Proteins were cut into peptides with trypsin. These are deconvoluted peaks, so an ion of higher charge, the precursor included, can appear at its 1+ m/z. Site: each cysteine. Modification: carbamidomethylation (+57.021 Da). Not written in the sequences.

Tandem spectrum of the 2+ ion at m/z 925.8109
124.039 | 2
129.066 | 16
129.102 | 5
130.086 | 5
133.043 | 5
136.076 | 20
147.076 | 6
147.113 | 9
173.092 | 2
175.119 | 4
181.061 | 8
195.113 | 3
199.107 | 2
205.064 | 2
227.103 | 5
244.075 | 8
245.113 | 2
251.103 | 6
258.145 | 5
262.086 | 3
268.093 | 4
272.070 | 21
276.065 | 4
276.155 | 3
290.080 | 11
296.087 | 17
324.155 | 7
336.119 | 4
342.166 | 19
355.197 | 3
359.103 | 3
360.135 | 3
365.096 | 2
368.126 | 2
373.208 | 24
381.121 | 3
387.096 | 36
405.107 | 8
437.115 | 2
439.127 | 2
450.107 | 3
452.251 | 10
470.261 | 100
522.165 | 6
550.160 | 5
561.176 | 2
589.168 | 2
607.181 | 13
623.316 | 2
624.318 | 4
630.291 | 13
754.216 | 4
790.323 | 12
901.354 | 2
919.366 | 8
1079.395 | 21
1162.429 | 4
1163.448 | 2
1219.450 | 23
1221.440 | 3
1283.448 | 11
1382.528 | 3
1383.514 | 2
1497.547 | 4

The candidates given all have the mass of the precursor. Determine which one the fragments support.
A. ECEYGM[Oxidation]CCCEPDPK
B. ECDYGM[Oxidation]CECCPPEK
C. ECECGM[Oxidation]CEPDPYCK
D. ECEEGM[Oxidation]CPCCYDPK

B, that is, ECDYGM[Oxidation]CECCPPEK. A count of matched b and y ions gives 2 for A, 11 for B, 2 for C and 2 for D.

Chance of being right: 99%
Fragment ions: y1-H2O = 129.102 | y1-NH3 = 130.086 | C(cam) immonium = 133.043 | Y immonium = 136.076 | y1 = 147.113 | internal PP = 195.113 | internal PE-CO = 199.107 | internal GM[Oxidation] = 205.064 | internal PE = 227.103 | y2-H2O = 258.145 | a2 = 262.086 | b2-H2O = 272.070 | internal CD = 276.065 | y2 = 276.155 | b2 = 290.080 | internal PPE = 324.155 | internal DYG = 336.119 | y3-H2O = 355.197 | internal GM[Oxidation]C = 365.096 | internal YGM[Oxidation] = 368.126 | y3 = 373.208 | b3-H2O = 387.096 | b3 = 405.107 | internal M[Oxidation]CE = 437.115 | internal CDY = 439.127 | y4-H2O = 452.251 | y4 = 470.261 | b4-H2O = 550.160 | b5-H2O = 607.181 | y5 = 630.291 | b6-H2O = 754.216 | y6 = 790.323 | y7-H2O = 901.354 | y7 = 919.366 | y8 = 1079.395 | y9-CH4SO = 1162.429 | y10-CH4SO = 1219.450 | y10 = 1283.448 | y12-CH4SO = 1497.547